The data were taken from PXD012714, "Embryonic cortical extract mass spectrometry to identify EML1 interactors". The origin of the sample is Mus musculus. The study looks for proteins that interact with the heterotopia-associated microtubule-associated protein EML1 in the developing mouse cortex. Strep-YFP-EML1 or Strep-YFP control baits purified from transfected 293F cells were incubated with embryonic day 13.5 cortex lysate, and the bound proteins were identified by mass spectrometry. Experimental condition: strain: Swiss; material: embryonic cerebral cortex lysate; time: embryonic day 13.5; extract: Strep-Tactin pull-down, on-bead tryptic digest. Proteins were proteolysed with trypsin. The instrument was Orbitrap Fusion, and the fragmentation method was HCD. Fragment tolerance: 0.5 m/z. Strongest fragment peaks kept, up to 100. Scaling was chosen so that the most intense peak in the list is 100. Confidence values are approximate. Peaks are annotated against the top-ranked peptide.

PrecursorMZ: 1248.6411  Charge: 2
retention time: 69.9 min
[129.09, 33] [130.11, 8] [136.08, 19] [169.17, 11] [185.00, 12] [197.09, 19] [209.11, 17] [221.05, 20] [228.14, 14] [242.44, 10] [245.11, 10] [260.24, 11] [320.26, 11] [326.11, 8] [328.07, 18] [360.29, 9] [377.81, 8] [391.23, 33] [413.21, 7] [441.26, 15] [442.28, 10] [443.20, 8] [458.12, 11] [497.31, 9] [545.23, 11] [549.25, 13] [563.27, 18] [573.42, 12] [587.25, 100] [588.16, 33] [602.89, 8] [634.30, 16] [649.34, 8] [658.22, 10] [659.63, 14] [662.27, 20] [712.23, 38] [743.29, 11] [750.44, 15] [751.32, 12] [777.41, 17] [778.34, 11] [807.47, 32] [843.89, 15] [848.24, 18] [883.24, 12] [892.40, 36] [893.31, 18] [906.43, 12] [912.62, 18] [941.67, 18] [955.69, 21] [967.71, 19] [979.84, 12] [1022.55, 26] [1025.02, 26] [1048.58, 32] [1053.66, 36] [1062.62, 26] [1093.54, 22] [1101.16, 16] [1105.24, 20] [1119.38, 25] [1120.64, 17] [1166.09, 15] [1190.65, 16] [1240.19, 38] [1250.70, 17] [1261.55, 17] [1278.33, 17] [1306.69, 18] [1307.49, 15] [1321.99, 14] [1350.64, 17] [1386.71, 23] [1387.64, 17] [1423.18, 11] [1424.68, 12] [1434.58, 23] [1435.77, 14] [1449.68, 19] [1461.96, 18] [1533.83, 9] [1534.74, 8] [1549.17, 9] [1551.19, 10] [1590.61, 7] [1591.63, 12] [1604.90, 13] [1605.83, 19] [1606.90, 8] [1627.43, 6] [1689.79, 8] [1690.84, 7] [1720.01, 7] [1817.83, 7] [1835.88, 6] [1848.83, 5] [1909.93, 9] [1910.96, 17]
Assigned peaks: 260.24 [y2], 391.23 [y3], 587.25 [y5], 750.44 [y6], 807.47 [y7], 906.43 [y8], 1306.69 [y12], 1434.58 [y13], 1604.90 [y15], 1720.01 [y16], 967.71 [y18++], 1025.02 [y19++], 221.05 [b2], 320.26 [b3], 563.27 [b5], 662.27 [b6], 777.41 [b7], 892.40 [b8], 1062.62 [b10], 1190.65 [b11], 1261.55 [b12], 1590.61 [b15], 1689.79 [b16], 1909.93 [b18], 1053.66 [b20++], 129.09 [y1-H2O], 1817.83 [y17-NH3], 545.23 [b5-H2O], 634.30 [a6], 136.08 [imm. Y], 588.16 [y5 iso1], 778.34 [b7 iso1], 893.31 [b8 iso1], 1435.77 [y13 iso1], 1690.84 [b16 iso1]
Best candidate: GYVKDVDDGLKAAEEVGYPVMIK
Certainty: 0.99
Competing matches: none in contention
Molecular formula: C112H178N26O36S
Calculated mass: 2495.2618 Da
Error: +2.4 ppm
Protein: Acetyl-CoA carboxylase 1 (Acaca, Q5SWU9)
Position in protein: 288-310
Precursor neutral mass: 2495.268 Da
Residues the ladder does not order: G1-Y2, G9-L10, A13-E15, P19-V20, I22-K23